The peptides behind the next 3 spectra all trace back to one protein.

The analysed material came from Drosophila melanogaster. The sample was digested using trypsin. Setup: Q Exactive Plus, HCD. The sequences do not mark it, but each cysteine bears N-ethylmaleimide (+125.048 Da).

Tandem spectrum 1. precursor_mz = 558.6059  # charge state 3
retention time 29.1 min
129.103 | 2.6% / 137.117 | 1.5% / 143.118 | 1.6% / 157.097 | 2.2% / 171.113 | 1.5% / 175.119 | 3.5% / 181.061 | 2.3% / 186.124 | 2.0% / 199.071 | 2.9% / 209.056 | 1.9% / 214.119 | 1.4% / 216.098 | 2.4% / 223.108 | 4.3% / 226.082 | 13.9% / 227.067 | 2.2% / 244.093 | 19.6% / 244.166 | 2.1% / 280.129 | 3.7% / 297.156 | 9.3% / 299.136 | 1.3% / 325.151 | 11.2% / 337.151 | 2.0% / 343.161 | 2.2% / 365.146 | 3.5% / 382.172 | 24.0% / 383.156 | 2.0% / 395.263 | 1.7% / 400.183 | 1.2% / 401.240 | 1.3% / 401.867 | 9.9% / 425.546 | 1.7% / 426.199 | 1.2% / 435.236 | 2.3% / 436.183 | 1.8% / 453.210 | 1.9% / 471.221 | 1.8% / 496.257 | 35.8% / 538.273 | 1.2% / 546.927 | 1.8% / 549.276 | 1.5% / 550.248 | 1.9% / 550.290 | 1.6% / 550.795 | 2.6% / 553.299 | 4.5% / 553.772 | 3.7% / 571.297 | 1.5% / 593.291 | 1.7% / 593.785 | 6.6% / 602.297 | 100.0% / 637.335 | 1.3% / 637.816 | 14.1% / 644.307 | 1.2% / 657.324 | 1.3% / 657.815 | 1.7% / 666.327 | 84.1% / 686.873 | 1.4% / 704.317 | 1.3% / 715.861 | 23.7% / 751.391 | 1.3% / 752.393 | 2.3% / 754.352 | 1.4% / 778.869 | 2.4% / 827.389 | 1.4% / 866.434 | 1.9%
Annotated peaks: y1 at 175.119, y3 at 435.236, y8(2+) at 496.257, y9(2+) at 553.772, y10(2+) at 602.297, y11(2+) at 637.816, y12(2+) at 666.327, y13(2+) at 715.861, b2 at 244.093, b3 at 343.161, b4 at 400.183, b5 at 471.221, y10-H2O(2+) at 593.291, y10-NH3(2+) at 593.785, y12-H2O(2+) at 657.324, y12-NH3(2+) at 657.815, b2-H2O at 226.082, b2-NH3 at 227.067, b3-H2O at 325.151, b4-H2O at 382.172, b4-NH3 at 383.156, b5-H2O at 453.210, a2 at 216.098, internal VG-CO at 129.103, internal VG at 157.097, internal NV-CO at 186.124, internal NV at 214.119
Top candidate: ENVGAPDGQQSRPYR
Confidence in the match: 99%

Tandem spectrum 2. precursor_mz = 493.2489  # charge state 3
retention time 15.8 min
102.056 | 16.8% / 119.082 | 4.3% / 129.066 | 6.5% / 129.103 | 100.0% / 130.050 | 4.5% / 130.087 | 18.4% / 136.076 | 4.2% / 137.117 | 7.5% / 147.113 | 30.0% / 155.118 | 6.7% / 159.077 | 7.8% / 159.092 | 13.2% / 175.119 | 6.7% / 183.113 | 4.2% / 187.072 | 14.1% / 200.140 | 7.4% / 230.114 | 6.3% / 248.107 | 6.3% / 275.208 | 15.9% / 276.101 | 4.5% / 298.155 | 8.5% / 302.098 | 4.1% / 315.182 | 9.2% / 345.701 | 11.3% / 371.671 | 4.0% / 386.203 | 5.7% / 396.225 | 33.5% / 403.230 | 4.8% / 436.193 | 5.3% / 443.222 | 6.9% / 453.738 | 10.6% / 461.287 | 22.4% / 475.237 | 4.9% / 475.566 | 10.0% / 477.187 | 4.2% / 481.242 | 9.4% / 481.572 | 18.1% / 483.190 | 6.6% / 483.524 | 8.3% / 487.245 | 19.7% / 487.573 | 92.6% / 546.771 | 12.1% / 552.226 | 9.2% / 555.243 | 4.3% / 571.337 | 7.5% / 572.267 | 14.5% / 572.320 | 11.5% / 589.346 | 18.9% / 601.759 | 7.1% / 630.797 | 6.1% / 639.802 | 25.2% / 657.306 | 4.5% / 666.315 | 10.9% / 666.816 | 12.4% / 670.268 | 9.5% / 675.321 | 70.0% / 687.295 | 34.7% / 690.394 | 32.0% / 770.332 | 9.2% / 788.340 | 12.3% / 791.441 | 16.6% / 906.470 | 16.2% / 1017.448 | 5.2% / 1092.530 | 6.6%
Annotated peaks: y1 at 147.113, y2 at 275.208, y3 at 461.287, y4 at 589.346, y5 at 690.394, y5(2+) at 345.701, y6 at 791.441, y6(2+) at 396.225, y7 at 906.470, y7(2+) at 453.738, y9 at 1092.530, y9(2+) at 546.771, y11(2+) at 639.802, y12(2+) at 675.321, b2 at 200.140, b4 at 386.203, b5 at 443.222, b6 at 572.267, b7 at 687.295, b8 at 788.340, b10 at 1017.448, b12(2+) at 666.315, y1-H2O at 129.103, y1-NH3 at 130.087, y4-H2O at 571.337, y4-NH3 at 572.320, y11-H2O(2+) at 630.797, b2-NH3 at 183.113, b6-NH3 at 555.243, b7-NH3 at 670.268, b8-H2O at 770.332, b9-H2O(2+) at 436.193, b12-H2O(2+) at 657.306, precursor-H2O(3+) at 487.245, precursor-NH3(3+) at 487.573, internal AG at 129.066, internal GE-CO at 159.077, internal GE at 187.072, internal TQ at 230.114, internal GED at 302.098, internal WK at 315.182, imm. E at 102.056, imm. W at 159.092, b12(2+) iso1 at 666.816
Top candidate: KAGEGEDTTQWKK
Confidence in the match: 99%

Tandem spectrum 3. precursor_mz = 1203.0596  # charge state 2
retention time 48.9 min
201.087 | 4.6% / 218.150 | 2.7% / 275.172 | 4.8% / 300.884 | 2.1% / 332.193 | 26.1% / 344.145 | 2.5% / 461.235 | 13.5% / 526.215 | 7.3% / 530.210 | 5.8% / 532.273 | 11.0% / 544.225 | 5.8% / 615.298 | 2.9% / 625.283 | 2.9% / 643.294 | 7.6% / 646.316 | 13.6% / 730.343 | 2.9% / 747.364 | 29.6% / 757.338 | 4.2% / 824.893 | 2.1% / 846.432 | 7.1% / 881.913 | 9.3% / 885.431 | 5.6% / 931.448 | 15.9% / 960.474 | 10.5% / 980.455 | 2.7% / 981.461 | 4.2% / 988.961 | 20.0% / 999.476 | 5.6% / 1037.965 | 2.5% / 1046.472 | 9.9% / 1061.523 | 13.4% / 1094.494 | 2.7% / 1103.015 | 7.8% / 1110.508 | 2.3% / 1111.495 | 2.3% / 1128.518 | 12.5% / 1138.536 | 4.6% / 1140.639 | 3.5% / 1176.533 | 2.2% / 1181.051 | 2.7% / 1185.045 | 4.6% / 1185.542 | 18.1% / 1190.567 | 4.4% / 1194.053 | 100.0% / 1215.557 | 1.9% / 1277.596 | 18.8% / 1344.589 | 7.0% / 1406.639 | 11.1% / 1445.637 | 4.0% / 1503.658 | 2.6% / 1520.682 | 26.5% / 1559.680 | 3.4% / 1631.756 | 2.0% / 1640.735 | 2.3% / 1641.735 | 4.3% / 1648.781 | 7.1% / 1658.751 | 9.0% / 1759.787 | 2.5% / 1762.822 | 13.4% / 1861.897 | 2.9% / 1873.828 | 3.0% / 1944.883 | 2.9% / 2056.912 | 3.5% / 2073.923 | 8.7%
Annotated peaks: y2 at 218.150, y3 at 275.172, y4 at 332.193, y5 at 461.235, y6 at 532.273, y7 at 646.316, y8 at 747.364, y9 at 846.432, y10 at 960.474, y11 at 1061.523, y12 at 1190.567, y13 at 1277.596, y14 at 1406.639, y15 at 1520.682, y16 at 1648.781, y16(2+) at 824.893, y17 at 1762.822, y17(2+) at 881.913, y18 at 1861.897, y18(2+) at 931.448, y19(2+) at 988.961, y20(2+) at 1046.472, y21(2+) at 1103.015, y22(2+) at 1138.536, b2 at 201.087, b5 at 544.225, b6 at 643.294, b7 at 757.338, b8 at 885.431, b9 at 999.476, b10 at 1128.518, b11 at 1215.557, b12 at 1344.589, b13 at 1445.637, b14 at 1559.680, b15 at 1658.751, b16 at 1759.787, b17 at 1873.828, b18 at 1944.883, b19 at 2073.923, b21(2+) at 1094.494, y8-NH3 at 730.343, y15-NH3 at 1503.658, y16-NH3 at 1631.756, y19-NH3(2+) at 980.455, y20-NH3(2+) at 1037.965, b5-H2O at 526.215, b6-H2O at 625.283, b9-H2O at 981.461, b10-H2O at 1110.508, b10-NH3 at 1111.495, b15-H2O at 1640.735, b15-NH3 at 1641.735, b19-NH3 at 2056.912, a6 at 615.298, precursor-H2O(2+) at 1194.053, internal IDD at 344.145
Top candidate: EAIDDVNKNESETNVTNAEGGAK
Confidence in the match: 99%

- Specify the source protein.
  LD07162p (vig, Q9V426).

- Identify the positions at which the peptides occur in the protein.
  ENVGAPDGQQSRPYR (178-192), EAIDDVNKNESETNVTNAEGGAK (251-273), KAGEGEDTTQWKK (316-328).

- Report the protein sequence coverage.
  Covered residues: 51/490 (10%).